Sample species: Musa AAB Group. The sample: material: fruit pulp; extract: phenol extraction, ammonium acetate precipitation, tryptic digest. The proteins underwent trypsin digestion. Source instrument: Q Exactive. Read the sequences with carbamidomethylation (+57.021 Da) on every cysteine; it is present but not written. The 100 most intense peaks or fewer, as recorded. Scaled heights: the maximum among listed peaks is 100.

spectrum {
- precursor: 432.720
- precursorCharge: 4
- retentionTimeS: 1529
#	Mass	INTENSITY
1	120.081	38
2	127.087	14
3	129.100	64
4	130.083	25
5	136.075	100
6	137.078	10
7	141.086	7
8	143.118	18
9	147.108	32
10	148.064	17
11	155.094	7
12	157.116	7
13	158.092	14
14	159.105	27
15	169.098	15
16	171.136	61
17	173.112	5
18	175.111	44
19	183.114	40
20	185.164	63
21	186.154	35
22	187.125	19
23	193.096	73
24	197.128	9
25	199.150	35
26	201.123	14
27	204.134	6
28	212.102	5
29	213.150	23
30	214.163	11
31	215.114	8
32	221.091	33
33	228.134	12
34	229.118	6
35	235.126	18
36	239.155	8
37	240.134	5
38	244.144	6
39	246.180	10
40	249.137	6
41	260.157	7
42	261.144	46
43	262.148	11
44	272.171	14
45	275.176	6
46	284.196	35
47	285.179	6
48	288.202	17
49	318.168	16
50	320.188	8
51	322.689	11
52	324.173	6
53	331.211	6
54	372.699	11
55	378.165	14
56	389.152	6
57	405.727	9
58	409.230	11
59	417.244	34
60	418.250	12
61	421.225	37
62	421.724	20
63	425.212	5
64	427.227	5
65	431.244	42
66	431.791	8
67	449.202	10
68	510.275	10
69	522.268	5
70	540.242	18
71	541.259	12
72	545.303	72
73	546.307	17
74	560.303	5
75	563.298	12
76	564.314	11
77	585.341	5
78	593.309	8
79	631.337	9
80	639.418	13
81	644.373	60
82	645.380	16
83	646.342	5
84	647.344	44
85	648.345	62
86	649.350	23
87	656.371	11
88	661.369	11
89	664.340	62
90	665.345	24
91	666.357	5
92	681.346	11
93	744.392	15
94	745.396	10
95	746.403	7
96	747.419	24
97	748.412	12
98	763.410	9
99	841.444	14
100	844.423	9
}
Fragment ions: y2 +PR (272.171), y3 +H (409.230), y4 +T (510.275), y5 +H (647.344), y5²⁺ (324.173), y6 +P (744.392), y6²⁺ (372.699), y7 +P (841.444), y7²⁺ (421.225), y10²⁺ +GLN (563.298), y12³⁺ +PG (427.227), b3 +VDY (378.165), b4 +A (449.202), y1-NH3 (158.092), y12-H2O²⁺ (631.337), immonium Y (136.075), immonium Y iso1 (137.078), y7²⁺ iso1 (421.724), y6 iso1 (745.396), y6 iso2 (746.403)
Peptide: VDYAPGGLNPPHTHPR - firm, 99%
Molecular formula: C77H114N24O22; Cleavages seen: 9 of 15; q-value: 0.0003; Measured neutral mass: 1726.851 Da
Likely co-fragmented peptide: VVAAFAER, 2+, precursor 431.74. Ions: y4 (522.268), y5 (593.309), y6 (664.340), y7 (763.410)